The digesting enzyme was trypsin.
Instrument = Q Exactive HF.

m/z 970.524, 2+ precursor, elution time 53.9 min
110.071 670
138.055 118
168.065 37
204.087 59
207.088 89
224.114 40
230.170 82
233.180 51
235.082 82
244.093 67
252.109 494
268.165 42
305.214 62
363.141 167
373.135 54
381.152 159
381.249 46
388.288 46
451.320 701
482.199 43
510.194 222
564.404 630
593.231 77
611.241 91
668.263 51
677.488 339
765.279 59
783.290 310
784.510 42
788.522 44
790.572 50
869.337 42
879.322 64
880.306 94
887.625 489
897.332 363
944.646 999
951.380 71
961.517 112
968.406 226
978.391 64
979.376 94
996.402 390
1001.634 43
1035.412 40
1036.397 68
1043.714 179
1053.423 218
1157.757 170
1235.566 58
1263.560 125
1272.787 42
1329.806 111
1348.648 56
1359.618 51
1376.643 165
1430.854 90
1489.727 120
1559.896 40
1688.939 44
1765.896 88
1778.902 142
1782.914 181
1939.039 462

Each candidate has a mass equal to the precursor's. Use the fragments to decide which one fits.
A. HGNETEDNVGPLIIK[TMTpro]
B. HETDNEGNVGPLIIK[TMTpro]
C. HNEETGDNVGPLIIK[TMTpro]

Choose C, HNEETGDNVGPLIIK[TMTpro]. Per candidate, the matched b and y ions number 17 for A, 15 for B and 25 for C.

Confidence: 0.99
Fragment annotation: 451.320: y1 | 564.404: y2 | 677.488: y3 | 790.572: y4 | 887.625: y5 | 944.646: y6 | 1043.714: y7 | 1157.757: y8 | 1272.787: y9 | 1329.806: y10 | 1430.854: y11 | 1559.896: y12 | 1688.939: y13 | 252.109: b2 | 381.152: b3 | 510.194: b4 | 611.241: b5 | 668.263: b6 | 783.290: b7 | 897.332: b8 | 996.402: b9 | 1053.423: b10 | 1263.560: b12 | 1376.643: b13 | 1489.727: b14 | 235.082: b2-17 | 363.141: b3-18 | 593.231: b5-18 | 765.279: b7-18 | 879.322: b8-18 | 880.306: b8-17 | 978.391: b9-18 | 979.376: b9-17 | 1035.412: b10-18 | 1036.397: b10-17 | 1359.618: b13-17 | 224.114: a2 | 482.199: a4 | 869.337: a8 | 968.406: a9 | 1235.566: a12 | 1348.648: a13 | 961.517: precursor-18^2+ | 244.093: int. NE | 268.165: int. GPL | 373.135: int. NEE | 381.249: int. GPLI | 110.071: immonium H | 305.214: intact tag